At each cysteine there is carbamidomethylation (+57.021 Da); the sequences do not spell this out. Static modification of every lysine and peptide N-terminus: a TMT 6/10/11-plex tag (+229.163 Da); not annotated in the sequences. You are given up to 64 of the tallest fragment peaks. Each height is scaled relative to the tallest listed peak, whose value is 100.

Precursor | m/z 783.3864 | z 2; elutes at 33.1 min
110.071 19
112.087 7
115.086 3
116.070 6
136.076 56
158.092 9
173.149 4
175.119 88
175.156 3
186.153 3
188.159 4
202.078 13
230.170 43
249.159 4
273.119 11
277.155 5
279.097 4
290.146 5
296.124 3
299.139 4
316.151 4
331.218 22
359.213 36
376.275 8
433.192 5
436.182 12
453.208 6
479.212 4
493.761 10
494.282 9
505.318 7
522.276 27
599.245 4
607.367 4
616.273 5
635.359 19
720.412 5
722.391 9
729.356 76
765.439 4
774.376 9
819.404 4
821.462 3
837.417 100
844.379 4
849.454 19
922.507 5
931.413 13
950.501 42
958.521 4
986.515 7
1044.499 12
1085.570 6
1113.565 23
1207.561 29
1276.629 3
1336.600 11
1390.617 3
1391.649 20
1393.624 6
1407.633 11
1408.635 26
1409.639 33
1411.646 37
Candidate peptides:
1. EYLSDLYYDR (confidence 99%)
Elemental formula: C69[13C]4H105N14[15N]O23 | Precursor error: -1.9 ppm | Intensity explained: 74% | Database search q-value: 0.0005 | Source protein: Uncharacterized protein (EU348_19125, A0A411DS15) | Residues: 462-471 | Neutral mass: 1564.758 Da | Order taken from the database: none
Interpreted peaks: 112.087 Imm-R-NH3, 136.076 Imm-Y, 158.092 y1-NH3, 175.119 y1, 230.170 cleaved tag, 249.159 int(YL-CO), 273.119 y2-NH3, 277.155 int(YL), 279.097 int(YD), 290.146 y2, 316.151 int(LSD), 331.218 a1, 359.213 b1, 436.182 y3-NH3, 453.208 y3, 479.212 int(YLSD), 494.282 a2, 522.276 b2, 599.245 y4-NH3, 607.367 a3, 616.273 y4, 635.359 b3, 722.391 b4, 729.356 y5, 774.376 parent-H2O++, 819.404 b5-H2O, 837.417 b5, 844.379 y6, 922.507 a6, 931.413 y7, 950.501 b6, 1044.499 y8, 1085.570 a7, 1113.565 b7, 1207.561 y9, 1276.629 b8, 1391.649 b9

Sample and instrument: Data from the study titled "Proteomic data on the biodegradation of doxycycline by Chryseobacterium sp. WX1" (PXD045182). Organism: Chryseobacterium sp. P567. Conditions of this sample: strain: WX1; material: cells; time: 24 h; medium: doxycycline degradation medium. The proteins were cleaved with trypsin. Instrument and fragmentation method: Orbitrap Exploris 480, HCD.